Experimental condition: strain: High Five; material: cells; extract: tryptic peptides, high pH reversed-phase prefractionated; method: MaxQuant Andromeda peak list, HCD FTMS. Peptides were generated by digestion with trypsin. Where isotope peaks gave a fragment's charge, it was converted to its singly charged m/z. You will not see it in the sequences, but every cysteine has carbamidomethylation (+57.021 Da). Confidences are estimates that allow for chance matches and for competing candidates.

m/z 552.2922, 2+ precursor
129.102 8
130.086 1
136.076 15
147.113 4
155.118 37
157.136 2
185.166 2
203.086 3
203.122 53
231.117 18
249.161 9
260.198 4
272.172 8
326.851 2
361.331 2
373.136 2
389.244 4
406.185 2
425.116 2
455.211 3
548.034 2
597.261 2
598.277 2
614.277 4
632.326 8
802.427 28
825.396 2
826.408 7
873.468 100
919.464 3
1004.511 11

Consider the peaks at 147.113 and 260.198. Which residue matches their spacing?
For a gap of 113.085, the match is leucine or isoleucine (L/I), with residue mass 113.084.

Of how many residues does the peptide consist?
Residues: 10.

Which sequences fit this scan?
VMAGLNEEIK (prob. 99%)

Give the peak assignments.
147.113,y1
260.198,y2
389.244,y3
632.326,y5
802.427,y7
873.468,y8
1004.511,y9
231.117,b2
129.102,y1-H2O
130.086,y1-NH3
203.122,a2
203.086,int(MA)
373.136,int(NEE)

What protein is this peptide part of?
SFRICE_019526 (LOC118268857, A0A2H1VDG5, Spodoptera frugiperda), residues 517 to 526; number of other genes with the same peptide: 1.

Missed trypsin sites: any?
No missed cleavages.

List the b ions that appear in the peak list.
b2.